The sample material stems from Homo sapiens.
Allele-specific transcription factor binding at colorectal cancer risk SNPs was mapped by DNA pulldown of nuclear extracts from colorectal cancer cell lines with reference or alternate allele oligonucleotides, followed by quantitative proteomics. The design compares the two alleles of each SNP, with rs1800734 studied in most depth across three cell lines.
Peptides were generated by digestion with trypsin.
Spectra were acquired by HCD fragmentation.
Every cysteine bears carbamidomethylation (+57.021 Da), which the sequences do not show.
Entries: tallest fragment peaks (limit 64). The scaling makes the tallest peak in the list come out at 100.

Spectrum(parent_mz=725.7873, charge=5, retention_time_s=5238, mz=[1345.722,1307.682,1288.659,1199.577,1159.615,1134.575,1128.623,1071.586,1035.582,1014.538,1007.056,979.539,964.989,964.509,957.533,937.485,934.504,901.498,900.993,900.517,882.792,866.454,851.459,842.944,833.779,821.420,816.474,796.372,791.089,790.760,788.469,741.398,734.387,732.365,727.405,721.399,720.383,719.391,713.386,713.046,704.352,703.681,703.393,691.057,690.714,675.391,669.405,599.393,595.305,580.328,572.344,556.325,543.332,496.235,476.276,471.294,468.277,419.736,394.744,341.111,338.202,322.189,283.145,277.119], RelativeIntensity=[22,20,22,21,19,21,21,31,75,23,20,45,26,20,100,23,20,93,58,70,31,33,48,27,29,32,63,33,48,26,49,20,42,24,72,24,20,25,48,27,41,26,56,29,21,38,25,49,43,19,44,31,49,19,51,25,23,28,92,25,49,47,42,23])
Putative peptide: RKDGVFLYFEDNAGVIVNNKGEMKGSAITGPVAK (0.90)
Precursor mass error: +6.4 ppm
Bond coverage: 16 of 33
Protein match: Large ribosomal subunit protein uL14 (RPL23, P62829)
Location: 90-123
Protein's organism: Homo sapiens
Measured neutral mass: 3623.900 Da
Fragment ions: y5 471.294; b5 556.325; y6 572.344; y12²⁺ 580.328; y21³⁺ 690.714; b6 703.393; y24³⁺ 790.760; y24³⁺ isotope 791.089; b7 816.474; y25³⁺ 833.779; y17-NH3²⁺ 842.944; y17²⁺ 851.459; y26³⁺ 882.792; y10 900.517; y18²⁺ 900.993; y18²⁺ isotope 901.498; y19²⁺ 957.533; b8 979.539; y20²⁺ 1007.056; y21²⁺ 1035.582; y14 1345.722